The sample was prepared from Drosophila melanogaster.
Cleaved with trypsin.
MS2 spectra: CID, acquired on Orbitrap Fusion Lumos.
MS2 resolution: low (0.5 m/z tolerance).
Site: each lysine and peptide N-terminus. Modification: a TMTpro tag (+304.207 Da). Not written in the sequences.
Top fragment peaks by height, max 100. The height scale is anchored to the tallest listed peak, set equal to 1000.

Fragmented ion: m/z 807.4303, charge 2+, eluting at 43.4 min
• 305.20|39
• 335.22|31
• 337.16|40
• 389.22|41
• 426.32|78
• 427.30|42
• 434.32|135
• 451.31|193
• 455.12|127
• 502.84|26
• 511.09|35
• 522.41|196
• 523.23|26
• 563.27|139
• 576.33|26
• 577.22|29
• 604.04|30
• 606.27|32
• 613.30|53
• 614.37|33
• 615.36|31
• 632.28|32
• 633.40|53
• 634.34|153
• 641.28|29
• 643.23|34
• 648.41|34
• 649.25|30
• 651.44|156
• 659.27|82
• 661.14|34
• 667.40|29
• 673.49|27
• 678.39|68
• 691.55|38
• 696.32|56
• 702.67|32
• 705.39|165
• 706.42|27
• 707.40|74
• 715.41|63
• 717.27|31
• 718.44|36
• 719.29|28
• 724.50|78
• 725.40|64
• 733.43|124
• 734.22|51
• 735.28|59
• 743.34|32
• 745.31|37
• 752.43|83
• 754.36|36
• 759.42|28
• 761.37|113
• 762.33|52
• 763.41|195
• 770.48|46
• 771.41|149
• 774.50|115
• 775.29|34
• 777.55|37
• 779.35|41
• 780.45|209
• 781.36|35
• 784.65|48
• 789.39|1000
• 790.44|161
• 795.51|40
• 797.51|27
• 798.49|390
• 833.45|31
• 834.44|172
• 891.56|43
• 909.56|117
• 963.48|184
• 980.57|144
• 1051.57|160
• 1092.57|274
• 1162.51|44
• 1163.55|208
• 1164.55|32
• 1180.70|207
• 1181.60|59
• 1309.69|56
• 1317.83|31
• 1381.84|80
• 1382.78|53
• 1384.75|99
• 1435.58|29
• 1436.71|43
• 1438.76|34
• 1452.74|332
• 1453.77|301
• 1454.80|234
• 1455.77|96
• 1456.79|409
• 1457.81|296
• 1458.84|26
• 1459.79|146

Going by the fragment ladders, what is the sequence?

Precursor: m/z 807.4303; charge: 2+; neutral mass: 1612.846 Da.

We read the y series from the C-terminus, starting from water plus a proton (19.018):
y1 451.31: +432.29 = K(+304.21)
y2 522.41: +71.10 = A
y3 651.44: +129.03 = E
y4 780.45: +129.01 = E
y5 909.56: +129.11 = E
y6 980.57: +71.01 = A
y7 1051.57: +71.00 = A
y8 1180.70: +129.13 = E
Delta (MH+ - last y): 433.15 = E with the terminal +304.21

b ladder, starting at 1.007 for a proton, read from the N-terminus:
b1 434.32: +433.31 = E with the terminal +304.21
b2 563.27: +128.95 = E
b3 634.34: +71.07 = A
b4 705.39: +71.05 = A
b5 834.44: +129.05 = E
b6 963.48: +129.04 = E
b7 1092.57: +129.09 = E
b8 1163.55: +70.98 = A
How far from the last b ion to MH+ minus water? 432.29 = K(+304.21)

Spectrum assigned to EEAAEEEAK (calc. 1612.844 Da).

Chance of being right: 99%
Marked peaks: b1 434.32 | y1 451.31 | y2 522.41 | y2 isotope 523.23 | b2 563.27 | a3 606.27 | y3-H2O 633.40 | b3 634.34 | y3 651.44 | b4 705.39 | b4 isotope 706.42 | y4-NH3 763.41 | y4 780.45 | y4 isotope 781.36 | precursor-H2O++ 798.49 | b5 834.44 | y5-H2O 891.56 | y5 909.56 | b6 963.48 | y6 980.57 | y7 1051.57 | b7 1092.57 | y8-H2O 1162.51 | b8 1163.55 | b8 isotope 1164.55 | y8 1180.70 | y8 isotope 1181.60